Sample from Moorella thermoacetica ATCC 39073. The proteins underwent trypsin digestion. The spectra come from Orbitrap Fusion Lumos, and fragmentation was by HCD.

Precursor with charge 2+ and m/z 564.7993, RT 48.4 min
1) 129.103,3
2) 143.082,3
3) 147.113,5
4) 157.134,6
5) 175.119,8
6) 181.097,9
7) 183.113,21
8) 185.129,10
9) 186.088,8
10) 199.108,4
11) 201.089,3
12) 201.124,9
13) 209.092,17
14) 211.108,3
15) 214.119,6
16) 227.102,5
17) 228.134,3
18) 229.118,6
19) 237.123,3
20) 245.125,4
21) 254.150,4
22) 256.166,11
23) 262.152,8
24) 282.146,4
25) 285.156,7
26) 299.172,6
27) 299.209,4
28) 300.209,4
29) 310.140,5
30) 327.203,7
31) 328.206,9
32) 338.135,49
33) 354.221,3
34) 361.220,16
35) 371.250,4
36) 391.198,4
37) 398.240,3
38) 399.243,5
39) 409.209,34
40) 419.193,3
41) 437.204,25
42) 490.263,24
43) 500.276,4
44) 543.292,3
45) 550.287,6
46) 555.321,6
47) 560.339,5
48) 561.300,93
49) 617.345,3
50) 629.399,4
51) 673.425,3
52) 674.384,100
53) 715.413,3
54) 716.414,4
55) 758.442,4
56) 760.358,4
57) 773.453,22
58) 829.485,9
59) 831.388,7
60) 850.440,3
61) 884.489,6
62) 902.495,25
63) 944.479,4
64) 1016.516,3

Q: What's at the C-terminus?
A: Arginine (R).

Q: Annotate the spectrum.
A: y1 at 175.119 | y2 at 262.152 | y3 at 361.220 | y4 at 490.263 | y5 at 561.300 | y6 at 674.384 | y7 at 773.453 | y8 at 902.495 | y9(2+) at 500.276 | b2 at 227.102 | y2-NH3 at 245.125 | y5-H2O at 543.292 | y8-H2O at 884.489 | b2-H2O at 209.092 | b3-H2O at 338.135 | b4-H2O at 437.204 | b5-H2O at 550.287 | a2 at 199.108 | internal LA-CO at 157.134 | internal LA at 185.129 | internal AE at 201.089 | internal EV-CO at 201.124 | internal EV-H2O at 211.108 | internal EV at 229.118

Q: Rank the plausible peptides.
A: {"EPEVLAEVSR": "very strong, 99%"}

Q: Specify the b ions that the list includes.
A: b2.